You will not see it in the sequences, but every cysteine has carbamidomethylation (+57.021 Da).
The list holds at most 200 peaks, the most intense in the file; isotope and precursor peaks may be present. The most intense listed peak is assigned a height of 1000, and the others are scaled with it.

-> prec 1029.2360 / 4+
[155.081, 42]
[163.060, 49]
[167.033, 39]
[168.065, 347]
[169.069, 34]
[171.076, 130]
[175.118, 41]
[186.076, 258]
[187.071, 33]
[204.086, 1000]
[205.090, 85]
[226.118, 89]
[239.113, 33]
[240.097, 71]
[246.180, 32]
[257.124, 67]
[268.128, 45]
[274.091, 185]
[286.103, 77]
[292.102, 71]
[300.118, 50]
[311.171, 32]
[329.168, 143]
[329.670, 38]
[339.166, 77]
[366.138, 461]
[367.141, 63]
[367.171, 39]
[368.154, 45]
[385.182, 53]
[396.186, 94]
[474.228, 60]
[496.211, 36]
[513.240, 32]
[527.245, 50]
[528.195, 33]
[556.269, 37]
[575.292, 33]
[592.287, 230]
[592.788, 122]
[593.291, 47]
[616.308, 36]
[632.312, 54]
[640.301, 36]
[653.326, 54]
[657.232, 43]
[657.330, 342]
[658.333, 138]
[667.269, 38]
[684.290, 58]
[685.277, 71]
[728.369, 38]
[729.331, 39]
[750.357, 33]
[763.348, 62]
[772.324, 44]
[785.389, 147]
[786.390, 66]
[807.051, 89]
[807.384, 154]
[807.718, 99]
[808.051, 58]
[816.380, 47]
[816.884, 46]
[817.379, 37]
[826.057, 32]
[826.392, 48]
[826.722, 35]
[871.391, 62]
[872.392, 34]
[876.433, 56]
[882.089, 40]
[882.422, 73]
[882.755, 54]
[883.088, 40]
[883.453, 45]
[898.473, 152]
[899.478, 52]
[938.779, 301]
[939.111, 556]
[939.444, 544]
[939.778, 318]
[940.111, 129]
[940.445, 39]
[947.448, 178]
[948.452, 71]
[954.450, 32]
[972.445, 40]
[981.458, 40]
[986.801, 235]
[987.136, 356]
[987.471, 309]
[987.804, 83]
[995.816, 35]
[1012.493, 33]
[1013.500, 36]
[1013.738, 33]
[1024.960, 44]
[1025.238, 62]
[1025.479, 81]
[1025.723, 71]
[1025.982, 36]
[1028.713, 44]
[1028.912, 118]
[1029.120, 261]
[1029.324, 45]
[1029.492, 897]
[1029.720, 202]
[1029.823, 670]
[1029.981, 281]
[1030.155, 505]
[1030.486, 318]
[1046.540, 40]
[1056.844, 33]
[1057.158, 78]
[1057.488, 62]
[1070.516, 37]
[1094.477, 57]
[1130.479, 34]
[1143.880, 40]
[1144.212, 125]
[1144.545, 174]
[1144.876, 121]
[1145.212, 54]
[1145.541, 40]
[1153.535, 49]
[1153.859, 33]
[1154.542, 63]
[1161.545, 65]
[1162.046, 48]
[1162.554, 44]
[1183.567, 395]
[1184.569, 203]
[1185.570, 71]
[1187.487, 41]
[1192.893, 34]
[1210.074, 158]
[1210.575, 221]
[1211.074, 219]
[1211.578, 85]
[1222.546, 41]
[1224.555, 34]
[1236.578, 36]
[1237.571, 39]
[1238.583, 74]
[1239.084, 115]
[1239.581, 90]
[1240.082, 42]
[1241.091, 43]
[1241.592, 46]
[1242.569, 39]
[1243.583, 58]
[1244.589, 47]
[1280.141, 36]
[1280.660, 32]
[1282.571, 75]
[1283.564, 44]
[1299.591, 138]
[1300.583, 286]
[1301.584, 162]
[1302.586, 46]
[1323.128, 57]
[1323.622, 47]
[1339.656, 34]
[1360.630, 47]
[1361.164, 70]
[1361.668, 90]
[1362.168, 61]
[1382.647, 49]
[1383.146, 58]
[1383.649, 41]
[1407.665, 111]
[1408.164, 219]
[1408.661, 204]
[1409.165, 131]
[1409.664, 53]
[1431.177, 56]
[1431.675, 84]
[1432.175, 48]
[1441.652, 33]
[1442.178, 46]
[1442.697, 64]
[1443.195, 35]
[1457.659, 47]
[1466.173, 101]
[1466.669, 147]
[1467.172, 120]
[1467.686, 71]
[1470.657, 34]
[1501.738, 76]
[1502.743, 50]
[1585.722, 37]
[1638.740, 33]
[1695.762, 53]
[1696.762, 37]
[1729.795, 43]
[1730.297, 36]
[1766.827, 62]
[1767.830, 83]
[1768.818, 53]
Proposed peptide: QQQQQQQQQQQQQQQEAWLSSSSLQTAFQANHSTK
Probability: 60%
Other contenders: other, 40%
Neutral mass: 4112.915 Da
Marked peaks: y6 657.33 | y6++ 329.17 | y7 785.39 | b2 257.12 | b3 385.18 | b4 513.24 | b8 1025.48 | b9 1153.54 | y6-NH3 640.30 | y14-H2O 1501.74 | y25-H2O++ 1408.16 | b2-H2O 239.11 | b2-NH3 240.10 | b3-H2O 367.17 | b3-NH3 368.15 | b4-NH3 496.21 | y6++ iso1 329.67 | y6 iso1 658.33 | y7 iso1 786.39 | b9 iso1 1154.54 | y25-H2O++ iso1 1408.66 | y25-H2O++ iso2 1409.17 | y25-H2O++ iso3 1409.66 | y14-H2O iso1 1502.74

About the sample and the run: Protease: trypsin. Fragmented using HCD.